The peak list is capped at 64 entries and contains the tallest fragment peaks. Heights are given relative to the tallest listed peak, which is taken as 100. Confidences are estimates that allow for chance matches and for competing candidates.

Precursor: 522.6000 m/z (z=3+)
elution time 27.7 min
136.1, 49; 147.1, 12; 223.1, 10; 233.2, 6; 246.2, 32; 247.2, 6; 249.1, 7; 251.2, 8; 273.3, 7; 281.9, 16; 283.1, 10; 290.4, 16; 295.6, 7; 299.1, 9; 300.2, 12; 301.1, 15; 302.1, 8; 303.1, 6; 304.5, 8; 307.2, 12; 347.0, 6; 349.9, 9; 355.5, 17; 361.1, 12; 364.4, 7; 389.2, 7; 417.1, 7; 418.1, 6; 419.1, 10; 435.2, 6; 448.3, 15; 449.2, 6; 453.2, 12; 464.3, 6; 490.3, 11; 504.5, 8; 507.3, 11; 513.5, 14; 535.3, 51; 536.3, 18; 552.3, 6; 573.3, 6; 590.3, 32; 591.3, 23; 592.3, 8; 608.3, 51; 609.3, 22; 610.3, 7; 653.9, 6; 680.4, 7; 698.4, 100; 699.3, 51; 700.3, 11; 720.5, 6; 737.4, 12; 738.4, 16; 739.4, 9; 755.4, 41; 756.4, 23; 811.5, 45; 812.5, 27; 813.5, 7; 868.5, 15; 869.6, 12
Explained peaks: 147.1 -> y1+; 246.2 -> y2+; 361.1 -> y3+; 448.3 -> y4+; 535.3 -> y5+; 698.4 -> y6+; 349.9 -> y6++; 811.5 -> y7+; 507.3 -> b4+; 608.3 -> b5+; 755.4 -> b6+; 868.5 -> b7+; 490.3 -> b4-NH3+; 590.3 -> b5-H2O+; 737.4 -> b6-H2O+; 738.4 -> b6-NH3+; 136.1 -> immonium Y; 449.2 -> y4+ iso1; 536.3 -> y5+ iso1; 609.3 -> b5+ iso1; 699.3 -> y6+ iso1; 739.4 -> b6-NH3+ iso1; 756.4 -> b6+ iso1; 812.5 -> y7+ iso1
Putative peptide: KYTNTFIYSSDVK (firm, 99%)
Chemical formula: C72H108N16O23 | Intensity explained: 65% | Cleavages seen: 9 of 12 | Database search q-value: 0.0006 | Residues the ladder does not order: K1-N4

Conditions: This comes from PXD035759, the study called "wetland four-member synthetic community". Cell pellets lysed in SDS/DTT buffer at 60 °C, TCA/acetone precipitation, filter-aided sample preparation with Trypsin/LysC digestion; 2D-LC-MS/MS, label-free, on an Orbitrap instrument. Conditions of this sample: organism: Ruminiclostridium cellulolyticum + Desulfovibrio vulgaris + Methanospirillum hungatei + Methanosaeta concilii; strain: H10 + Hildenborough + JF-1 + GP6; material: cells (quad-culture cell pellet); medium: modified VM medium with 10 g/L cellulose. Digestion of the proteins employed trypsin. Tandem mass spectra were obtained on LTQ Orbitrap Elite by means of HCD fragmentation. The fragment scans are low resolution (about ±0.5 m/z).